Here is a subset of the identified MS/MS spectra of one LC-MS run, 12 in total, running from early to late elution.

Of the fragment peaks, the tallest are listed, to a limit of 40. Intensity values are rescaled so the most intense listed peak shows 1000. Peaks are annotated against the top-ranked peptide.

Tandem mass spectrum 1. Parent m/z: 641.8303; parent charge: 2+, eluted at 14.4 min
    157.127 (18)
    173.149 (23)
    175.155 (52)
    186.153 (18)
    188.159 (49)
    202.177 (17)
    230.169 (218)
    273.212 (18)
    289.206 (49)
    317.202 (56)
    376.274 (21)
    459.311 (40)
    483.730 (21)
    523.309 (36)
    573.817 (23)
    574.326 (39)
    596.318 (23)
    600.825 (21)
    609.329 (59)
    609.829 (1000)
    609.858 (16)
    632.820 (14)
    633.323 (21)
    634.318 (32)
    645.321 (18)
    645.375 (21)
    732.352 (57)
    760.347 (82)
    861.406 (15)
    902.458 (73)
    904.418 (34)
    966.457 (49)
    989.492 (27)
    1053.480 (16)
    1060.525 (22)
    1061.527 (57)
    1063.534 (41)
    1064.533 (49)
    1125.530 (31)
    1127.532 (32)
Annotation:
376.274  y1 +K[TMT6plex]
523.309  y2 +M[Oxidation]
966.457  y6
483.730  y6++
317.202  b1 +[TMT6plex]-S
645.321  b4 +PC[Carbamidomethyl]A
760.347  b5 +D
459.311  y2-CH4SO
645.375  y4-CH4SO
902.458  y6-CH4SO
289.206  a1
732.352  a5
609.829  precursor-CH4SO++
632.820  precursor-H2O++
230.169  whole tag
633.323  precursor-H2O++ 13C
Candidates: {"[TMT6plex]-SPC[Carbamidomethyl]ADM[Oxidation]K[TMT6plex]": "fairly high"}
Mass error: -0.2 ppm; Protein match: Cytosol_AP domain-containing protein (HaLaN_24861, A0A699ZXD7)

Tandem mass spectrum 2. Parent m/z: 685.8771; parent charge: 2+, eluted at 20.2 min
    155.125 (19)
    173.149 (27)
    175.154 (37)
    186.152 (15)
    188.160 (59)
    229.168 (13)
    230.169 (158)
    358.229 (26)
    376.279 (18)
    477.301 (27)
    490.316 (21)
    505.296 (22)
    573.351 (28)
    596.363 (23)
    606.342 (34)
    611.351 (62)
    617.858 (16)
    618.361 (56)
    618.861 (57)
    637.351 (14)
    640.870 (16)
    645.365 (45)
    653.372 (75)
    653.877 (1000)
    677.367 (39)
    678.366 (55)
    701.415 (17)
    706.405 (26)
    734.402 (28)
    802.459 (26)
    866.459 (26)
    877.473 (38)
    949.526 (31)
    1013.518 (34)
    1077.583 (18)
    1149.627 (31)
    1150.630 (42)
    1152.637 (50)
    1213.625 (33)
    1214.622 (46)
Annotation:
376.279  y1 +K[TMT6plex]
490.316  y2 +N
637.351  y3 +M[Oxidation]
866.459  y5 +TQ
1013.518  y6 +F
358.229  b1 +[TMT6plex]-Q
505.296  b2 +F
606.342  b3 +T
734.402  b4 +Q
573.351  y3-CH4SO
701.415  y4-CH4SO
802.459  y5-CH4SO
949.526  y6-CH4SO
477.301  a2
706.405  a4
653.877  precursor-CH4SO++
677.367  precursor-NH3++
230.169  whole tag
Candidates: {"[TMT6plex]-QFTQM[Oxidation]NK[TMT6plex]": "fairly high"}
Mass error: -2.4 ppm

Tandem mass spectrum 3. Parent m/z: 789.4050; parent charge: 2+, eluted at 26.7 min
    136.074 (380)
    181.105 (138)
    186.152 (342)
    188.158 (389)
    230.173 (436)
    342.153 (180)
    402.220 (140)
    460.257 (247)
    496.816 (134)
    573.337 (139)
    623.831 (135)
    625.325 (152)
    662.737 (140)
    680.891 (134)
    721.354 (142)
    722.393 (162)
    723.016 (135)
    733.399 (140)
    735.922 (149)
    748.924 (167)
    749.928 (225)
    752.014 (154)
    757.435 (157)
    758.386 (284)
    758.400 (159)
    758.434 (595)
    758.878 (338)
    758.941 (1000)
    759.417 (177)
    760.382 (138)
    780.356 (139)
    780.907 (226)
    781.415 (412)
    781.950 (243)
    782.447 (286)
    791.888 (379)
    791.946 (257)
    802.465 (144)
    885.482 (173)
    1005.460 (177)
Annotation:
780.356  y6
1005.460  y8 +PQ
460.257  b2 +[TMT6plex]-ET
573.337  b3 +L
885.482  b6 +PQS
781.415  b5-NH3
136.074  imm(Y)
Candidates: {"[TMT6plex]-ETLPQSYEPER": "fairly high"}
Mass error: +1.2 ppm; Protein match: Uncharacterized protein (HaLaN_19393, A0A699ZTJ0)

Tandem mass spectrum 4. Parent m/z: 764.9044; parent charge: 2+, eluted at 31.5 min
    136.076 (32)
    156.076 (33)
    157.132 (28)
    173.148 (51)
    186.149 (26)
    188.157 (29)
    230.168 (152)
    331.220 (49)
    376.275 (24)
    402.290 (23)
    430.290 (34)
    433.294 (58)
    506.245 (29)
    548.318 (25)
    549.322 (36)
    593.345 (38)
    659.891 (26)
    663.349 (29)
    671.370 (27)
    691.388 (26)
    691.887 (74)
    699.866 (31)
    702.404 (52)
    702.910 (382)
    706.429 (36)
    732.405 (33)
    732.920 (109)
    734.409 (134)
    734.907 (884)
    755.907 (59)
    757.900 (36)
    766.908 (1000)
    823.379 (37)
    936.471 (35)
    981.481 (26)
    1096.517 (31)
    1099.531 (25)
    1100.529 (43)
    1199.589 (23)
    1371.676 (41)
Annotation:
376.275  y1 +K[TMT6plex]
433.294  y2 +G
548.318  y3 +D
663.349  y4 +D
823.379  y5 +C[Carbamidomethyl]
936.471  y6 +L
1099.531  y7 +Y
331.220  b1 +[TMT6plex]-T
430.290  b2 +V
593.345  b3 +Y
706.429  b4 +L
981.481  b6 +C[Carbamidomethyl]D
1096.517  b7 +D
402.290  a2
755.907  precursor-H2O++
136.076  imm(Y)
230.168  whole tag
Candidates: {"[TMT6plex]-TVYLC[Carbamidomethyl]DDGK[TMT6plex]": "fairly high"}
Mass error: -4.3 ppm

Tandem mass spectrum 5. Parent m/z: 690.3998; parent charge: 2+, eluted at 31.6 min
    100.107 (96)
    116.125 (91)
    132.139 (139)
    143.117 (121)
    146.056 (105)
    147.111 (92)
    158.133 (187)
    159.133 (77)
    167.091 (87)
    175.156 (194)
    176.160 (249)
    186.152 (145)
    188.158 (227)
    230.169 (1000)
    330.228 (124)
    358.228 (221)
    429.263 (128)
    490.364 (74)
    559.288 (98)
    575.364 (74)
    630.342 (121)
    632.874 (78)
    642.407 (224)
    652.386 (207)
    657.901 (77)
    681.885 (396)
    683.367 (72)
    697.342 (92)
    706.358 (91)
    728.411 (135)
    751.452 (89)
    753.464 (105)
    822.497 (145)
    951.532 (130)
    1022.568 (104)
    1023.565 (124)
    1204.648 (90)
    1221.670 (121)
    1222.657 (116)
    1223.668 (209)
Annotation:
652.386  y3 +FEK[TMT6plex]
751.452  y4 +V
822.497  y5 +A
951.532  y6 +E
1022.568  y7 +A
358.228  b1 +[TMT6plex]-Q
429.263  b2 +A
728.411  b5 +EAV
330.228  a1
681.885  precursor-NH3++
230.169  whole tag
1023.565  y7 13C
Candidates: {"[TMT6plex]-QAEAVFEK[TMT6plex]": "high"}
Mass error: -0.8 ppm; Protein match: Importin N-terminal domain-containing protein (HaLaN_14135, A0A699ZE92)

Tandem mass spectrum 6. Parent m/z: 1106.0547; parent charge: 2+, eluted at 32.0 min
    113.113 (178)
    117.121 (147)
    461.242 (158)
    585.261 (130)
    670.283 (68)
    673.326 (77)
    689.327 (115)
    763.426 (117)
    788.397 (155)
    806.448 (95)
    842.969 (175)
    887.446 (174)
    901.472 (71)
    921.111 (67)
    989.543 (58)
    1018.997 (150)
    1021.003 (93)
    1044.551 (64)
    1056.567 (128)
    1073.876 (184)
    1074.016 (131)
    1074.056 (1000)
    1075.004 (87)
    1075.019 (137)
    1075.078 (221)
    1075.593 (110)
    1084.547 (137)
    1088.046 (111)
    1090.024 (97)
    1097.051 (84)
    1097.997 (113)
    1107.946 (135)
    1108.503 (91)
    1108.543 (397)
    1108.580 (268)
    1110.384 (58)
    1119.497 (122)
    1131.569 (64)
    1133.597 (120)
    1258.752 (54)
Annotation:
461.242  y4
989.543  y10
689.327  b5
788.397  b6 +V
901.472  b7 +L
1074.056  precursor-CH4SO++
1097.051  precursor-H2O++
Candidates: {"[TMT6plex]-GEGSEVLSSM[Oxidation]SVALGTANTR": "fairly high"}
Mass error: -4.7 ppm; Protein match: D-3-phosphoglycerate dehydrogenase (HaLaN_05642, A0A699YTQ8)

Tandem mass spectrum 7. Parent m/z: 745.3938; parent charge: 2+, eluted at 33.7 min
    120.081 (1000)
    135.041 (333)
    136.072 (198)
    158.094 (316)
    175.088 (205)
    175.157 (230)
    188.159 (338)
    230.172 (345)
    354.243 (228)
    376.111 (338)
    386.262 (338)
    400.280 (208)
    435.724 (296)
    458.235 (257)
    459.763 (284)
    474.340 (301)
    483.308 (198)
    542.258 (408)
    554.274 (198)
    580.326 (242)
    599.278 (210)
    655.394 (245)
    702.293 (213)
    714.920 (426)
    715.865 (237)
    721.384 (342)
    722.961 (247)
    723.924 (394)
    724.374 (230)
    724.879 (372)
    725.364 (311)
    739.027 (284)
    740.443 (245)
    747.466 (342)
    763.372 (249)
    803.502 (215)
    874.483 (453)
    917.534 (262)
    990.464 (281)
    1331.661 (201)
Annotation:
763.372  y7
400.280  b2 +[TMT6plex]-IG
874.483  b6
158.094  y1-NH3
599.278  y6-NH3
483.308  b3-H2O
542.258  internal PEFPA
120.081  imm(F)
230.172  whole tag
Candidates: {"[TMT6plex]-IGTPEFPAESGR": "fairly high"}
Mass error: -3.0 ppm; Protein match: GST N-terminal domain-containing protein (HaLaN_01547, A0A699Y9M4)

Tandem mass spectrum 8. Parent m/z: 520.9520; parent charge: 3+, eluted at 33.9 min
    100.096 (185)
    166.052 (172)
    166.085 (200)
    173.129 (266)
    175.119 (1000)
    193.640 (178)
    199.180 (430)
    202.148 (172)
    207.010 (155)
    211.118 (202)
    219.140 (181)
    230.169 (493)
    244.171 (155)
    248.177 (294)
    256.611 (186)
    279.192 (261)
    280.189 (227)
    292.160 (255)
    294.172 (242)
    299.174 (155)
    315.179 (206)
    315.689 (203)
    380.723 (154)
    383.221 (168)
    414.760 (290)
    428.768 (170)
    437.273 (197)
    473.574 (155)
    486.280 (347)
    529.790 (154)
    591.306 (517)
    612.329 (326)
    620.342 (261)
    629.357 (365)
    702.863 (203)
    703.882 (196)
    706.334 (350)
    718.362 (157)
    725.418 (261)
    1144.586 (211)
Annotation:
175.119  y1 +R
591.306  y5
706.334  y6 +D
193.640  b1++ +[TMT6plex]-R
629.357  b3 +QD
315.179  b3++
612.329  b3-NH3
725.418  b4-NH3
620.342  b9-H2O++
230.169  whole tag
Candidates: {"[TMT6plex]-RQDLLDSLSER": "high"}
Mass error: -8.2 ppm; Protein match: Uncharacterized protein (HaLaN_20907, A0A699ZMB5)

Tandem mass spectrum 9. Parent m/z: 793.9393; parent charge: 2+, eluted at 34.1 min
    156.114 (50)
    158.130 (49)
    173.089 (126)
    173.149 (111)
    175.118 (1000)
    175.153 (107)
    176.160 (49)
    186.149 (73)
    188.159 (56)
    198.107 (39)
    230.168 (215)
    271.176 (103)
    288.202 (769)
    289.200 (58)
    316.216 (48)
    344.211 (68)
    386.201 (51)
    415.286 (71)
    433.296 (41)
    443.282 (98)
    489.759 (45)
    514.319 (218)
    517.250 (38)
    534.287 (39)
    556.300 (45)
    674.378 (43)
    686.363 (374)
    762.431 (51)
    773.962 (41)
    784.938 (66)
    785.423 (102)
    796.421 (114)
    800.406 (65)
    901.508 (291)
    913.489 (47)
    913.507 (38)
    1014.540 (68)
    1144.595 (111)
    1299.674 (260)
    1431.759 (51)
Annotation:
175.118  y1 +R
288.202  y2 +I
674.378  y6
901.508  y9 +GGL
1144.595  y12 +AGD
344.211  b1 +[TMT6plex]-N
443.282  b2 +V
514.319  b3 +A
686.363  b5 +GD
800.406  b7 +GG
913.489  b8 +L
1014.540  b9 +T
1299.674  b12 +AVD
271.176  y2-NH3
386.201  y3-NH3
556.300  y5-NH3
316.216  a1
415.286  a2
784.938  precursor-H2O++
785.423  precursor-NH3++
173.089  internal TA
230.168  whole tag
Candidates: {"[TMT6plex]-NVAGDGGLTAVDIR": "high"}
Mass error: +0.9 ppm; Protein match: Expansin-like CBD domain-containing protein (HaLaN_19441, A0A699ZLS4)

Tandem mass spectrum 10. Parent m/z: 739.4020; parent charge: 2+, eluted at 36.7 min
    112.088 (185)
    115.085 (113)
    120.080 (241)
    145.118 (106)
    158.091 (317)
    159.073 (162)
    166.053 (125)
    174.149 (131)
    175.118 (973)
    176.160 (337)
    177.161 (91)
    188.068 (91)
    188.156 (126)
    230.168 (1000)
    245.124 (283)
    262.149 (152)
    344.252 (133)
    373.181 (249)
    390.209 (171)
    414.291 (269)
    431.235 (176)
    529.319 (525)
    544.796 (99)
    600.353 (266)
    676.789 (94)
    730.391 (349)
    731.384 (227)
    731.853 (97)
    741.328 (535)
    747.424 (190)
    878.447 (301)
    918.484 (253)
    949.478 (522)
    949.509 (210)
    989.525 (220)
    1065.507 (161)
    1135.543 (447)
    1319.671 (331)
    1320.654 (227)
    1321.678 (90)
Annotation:
175.118  y1 +R
262.149  y2 +S
390.209  y4 +GA
731.384  y9
878.447  y10 +F
949.478  y11 +A
1135.543  y13 +AD
414.291  b2 +[TMT6plex]-LA
529.319  b3 +D
600.353  b4 +A
747.424  b5 +F
918.484  b8 +GGG
989.525  b9 +A
158.091  y1-NH3
245.124  y2-NH3
373.181  y4-NH3
730.391  precursor-H2O++
112.088  imm(R-NH3)
120.080  imm(F)
230.168  whole tag
Candidates: {"[TMT6plex]-LADAFGGGAVGASR": "high"}
Mass error: +0.5 ppm; Protein match: ETF domain-containing protein (HaLaN_22967, A0A6A0A0S2)

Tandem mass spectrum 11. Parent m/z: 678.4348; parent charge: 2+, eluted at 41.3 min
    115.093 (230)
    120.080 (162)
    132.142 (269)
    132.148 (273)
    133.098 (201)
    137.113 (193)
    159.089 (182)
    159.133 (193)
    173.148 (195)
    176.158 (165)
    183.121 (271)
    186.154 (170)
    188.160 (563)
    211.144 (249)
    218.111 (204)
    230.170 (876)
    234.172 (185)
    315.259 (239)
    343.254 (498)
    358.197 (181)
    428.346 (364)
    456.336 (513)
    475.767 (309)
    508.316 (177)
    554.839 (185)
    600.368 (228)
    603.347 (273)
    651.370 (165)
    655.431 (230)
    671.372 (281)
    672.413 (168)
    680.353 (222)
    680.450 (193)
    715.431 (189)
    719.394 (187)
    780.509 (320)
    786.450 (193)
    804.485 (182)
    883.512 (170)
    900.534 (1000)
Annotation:
900.534  y7
343.254  b1 +[TMT6plex]-L
456.336  b2 +L
780.509  b6
672.413  y4-NH3
786.450  y6-NH3
883.512  y7-NH3
315.259  a1
428.346  a2
230.170  whole tag
Candidates: {"[TMT6plex]-LLPGGLEAK[TMT6plex]": "fairly high"}
Mass error: -2.9 ppm; Protein match: Uncharacterized protein (HaLaN_23241, A0A6A0A4A7)

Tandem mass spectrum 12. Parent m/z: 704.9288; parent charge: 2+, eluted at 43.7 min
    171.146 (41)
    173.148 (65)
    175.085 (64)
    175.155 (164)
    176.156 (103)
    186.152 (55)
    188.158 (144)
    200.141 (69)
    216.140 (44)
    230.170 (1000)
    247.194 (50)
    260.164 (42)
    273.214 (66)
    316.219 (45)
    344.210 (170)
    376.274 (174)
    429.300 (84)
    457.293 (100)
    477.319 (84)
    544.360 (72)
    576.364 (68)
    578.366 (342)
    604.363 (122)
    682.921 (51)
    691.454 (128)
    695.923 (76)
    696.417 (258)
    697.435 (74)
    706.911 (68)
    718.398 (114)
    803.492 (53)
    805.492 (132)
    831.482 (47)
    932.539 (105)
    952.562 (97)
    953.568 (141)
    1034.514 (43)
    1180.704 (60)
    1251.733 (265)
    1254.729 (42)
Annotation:
376.274  y1 +K[TMT6plex]
477.319  y2 +T
578.366  y3 +T
691.454  y4 +I
805.492  y5 +N
952.562  y6 +F
344.210  b1 +[TMT6plex]-N
457.293  b2 +L
604.363  b3 +F
718.398  b4 +N
831.482  b5 +I
932.539  b6 +T
316.219  a1
429.300  a2
576.364  a3
803.492  a5
695.923  precursor-H2O++
696.417  precursor-NH3++
230.170  whole tag
Candidates: {"[TMT6plex]-NLFNITTK[TMT6plex]": "high"}
Mass error: -4.3 ppm; Protein match: NADPH dependent alkenal/alkenone reductase (HaLaN_08392, A0A699YTU6)

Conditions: The study profiles the proteins of extracellular vesicles isolated from the culture medium of the microalga Haematococcus pluvialis at three growth stages (green vegetative motile, green nonmotile, red nonmotile cyst), grown under high light and sodium acetate stress. Two biological replicates per stage were TMT-labelled, pooled, and fractionated by HPLC before LC-MS/MS. Sample details: organism: Haematococcus pluvialis; material: extracellular vesicles from culture medium; treatment: high light (350 µmol/m2/s) and sodium acetate (45 mM) stress; extract: exosome protein extraction kit, tryptic peptides; method: TMT labelling, HPLC fractionation, LC-MS/MS. Digestion of the proteins employed trypsin.